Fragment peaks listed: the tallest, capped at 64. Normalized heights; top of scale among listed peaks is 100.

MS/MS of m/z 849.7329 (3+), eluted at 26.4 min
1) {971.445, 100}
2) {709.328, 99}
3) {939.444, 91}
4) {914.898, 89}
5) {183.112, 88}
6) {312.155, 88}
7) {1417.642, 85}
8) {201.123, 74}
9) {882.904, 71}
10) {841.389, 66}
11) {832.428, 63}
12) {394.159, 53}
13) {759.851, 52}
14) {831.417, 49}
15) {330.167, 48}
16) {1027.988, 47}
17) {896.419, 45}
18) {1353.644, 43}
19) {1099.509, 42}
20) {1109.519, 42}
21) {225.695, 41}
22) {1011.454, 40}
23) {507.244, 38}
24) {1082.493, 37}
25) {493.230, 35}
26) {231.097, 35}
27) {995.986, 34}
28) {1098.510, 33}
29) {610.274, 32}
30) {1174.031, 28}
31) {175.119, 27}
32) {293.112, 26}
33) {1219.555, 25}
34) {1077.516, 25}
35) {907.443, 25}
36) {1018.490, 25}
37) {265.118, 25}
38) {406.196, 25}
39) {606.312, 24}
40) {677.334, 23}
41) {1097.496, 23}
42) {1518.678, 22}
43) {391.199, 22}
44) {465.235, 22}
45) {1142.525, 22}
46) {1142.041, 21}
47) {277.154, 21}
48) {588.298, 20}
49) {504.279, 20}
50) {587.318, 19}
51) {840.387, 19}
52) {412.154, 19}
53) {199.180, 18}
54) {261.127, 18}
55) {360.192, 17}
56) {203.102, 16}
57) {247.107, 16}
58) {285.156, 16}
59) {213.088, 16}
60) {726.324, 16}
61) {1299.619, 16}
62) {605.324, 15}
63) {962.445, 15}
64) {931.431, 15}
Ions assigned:
y1+ +R 175.12
y5+ 726.32
y7+ +GL 896.42
y8+ +D 1011.45
y9+ +A 1082.49
y10+ +H 1219.56
y10++ 610.27
y12+ +PT 1417.64
y12++ 709.33
y13+ +T 1518.68
y13++ 759.85
y14++ +Y 841.39
y15++ +M[Oxidation] 914.90
y16++ +I 971.45
y17++ +L 1027.99
y18++ +Y 1109.52
y19++ +E 1174.03
b2+ +VT 201.12
b3+ +E 330.17
b4+ +Y 493.23
b5+ +L 606.31
y7-CH4SO+ 832.43
y9-CH4SO+ 1018.49
y12-CH4SO+ 1353.64
y12-CH4SO++ 677.33
y15-CH4SO++ 882.90
y16-CH4SO++ 939.44
y16-H2O++ 962.45
y17-CH4SO++ 995.99
y18-CH4SO++ 1077.52
y19-CH4SO++ 1142.04
b2-H2O+ 183.11
b3-H2O+ 312.16
b5-H2O+ 588.30
a4+ 465.24
int. TE-CO 203.10
int. TE-H2O 213.09
int. TE 231.10
int. YT-H2O 247.11
int. IM[Oxidation] 261.13
int. YT 265.12
int. YL 277.15
int. EY 293.11
int. TEY 394.16
int. EYL 406.20
int. M[Oxidation]YT 412.15
int. TEYL 507.24
Putative IDs:
  VTEYLIM[Oxidation]YTPTHADGLEM[Oxidation]QFR	0.99
Mods: oxidation on M7 and oxidation on M18 | Calculated monoisotopic mass: 2546.1821 Da | Precursor mass error: -2.1 ppm | Explained intensity: 83% | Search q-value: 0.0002 | Species: Mus musculus | Observed mass: 2546.177 Da | Stretches of unproven order: V1-T2, P10-T11, G15-L16, E17-F20

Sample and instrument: The sample was obtained from Mus musculus. Exosome pellets from ultracentrifugation, lysed, 50 µg run on SDS-PAGE, lanes cut into 10 slices, reduced, alkylated, in-gel trypsin digest, C18 tip desalting; nanoLC on PepMap C18 25 cm column, 60 min gradient, Orbitrap Exploris 240. The sample: strain: C2C12A2 myoblast subclone; material: small extracellular vesicles (exosomes) from culture supernatant; extract: ultracentrifugation exosome pellet, SDS-PAGE in-gel trypsin digest. The protease used was trypsin. Recorded with HCD fragmentation (instrument: Orbitrap Exploris 240).